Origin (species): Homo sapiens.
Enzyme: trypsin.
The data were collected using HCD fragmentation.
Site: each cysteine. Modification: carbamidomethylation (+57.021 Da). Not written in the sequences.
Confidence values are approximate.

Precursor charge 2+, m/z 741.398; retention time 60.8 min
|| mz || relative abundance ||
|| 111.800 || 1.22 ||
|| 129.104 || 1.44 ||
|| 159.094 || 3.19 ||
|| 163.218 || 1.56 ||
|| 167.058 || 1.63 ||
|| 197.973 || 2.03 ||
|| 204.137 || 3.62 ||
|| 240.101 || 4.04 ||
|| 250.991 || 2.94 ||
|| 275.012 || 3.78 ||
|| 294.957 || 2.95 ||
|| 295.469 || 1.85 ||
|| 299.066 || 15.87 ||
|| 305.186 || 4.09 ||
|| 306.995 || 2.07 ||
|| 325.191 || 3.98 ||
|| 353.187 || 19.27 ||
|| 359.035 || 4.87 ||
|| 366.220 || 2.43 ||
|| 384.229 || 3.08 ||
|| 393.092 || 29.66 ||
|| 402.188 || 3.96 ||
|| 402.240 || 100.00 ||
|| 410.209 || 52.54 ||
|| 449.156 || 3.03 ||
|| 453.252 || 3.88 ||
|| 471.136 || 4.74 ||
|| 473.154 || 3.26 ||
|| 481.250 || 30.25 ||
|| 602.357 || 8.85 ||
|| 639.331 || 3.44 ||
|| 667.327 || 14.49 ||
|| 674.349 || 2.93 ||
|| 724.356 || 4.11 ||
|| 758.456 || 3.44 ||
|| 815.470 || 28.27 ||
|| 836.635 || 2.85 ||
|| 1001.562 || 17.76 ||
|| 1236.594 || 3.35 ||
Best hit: [Gln->pyro-Glu]-QQLGAWGGVSIPTGK (prob. 99%)
Molecular formula: C67H104N18O20
Calculated monoisotopic mass: 1480.7674 Da
Cleavages seen: 10 of 14
Taxon: Homo sapiens
Residues the ladder does not order: Q1-Q2, G8-V9, S10-I11, G14-K15
Ions assigned: 204.137 = y_2, 305.186 = y_3, 402.240 = y_4, 602.357 = y_6, 758.456 = y_8, 815.470 = y_9, 1001.562 = y_10, 240.101 = b_2, 353.187 = b_3, 410.209 = b_4, 481.250 = b_5, 667.327 = b_6, 724.356 = b_7, 129.104 = y_1-H2O, 384.229 = y_4-H2O, 325.191 = a_3, 453.252 = a_5, 639.331 = a_6, 159.094 = imm W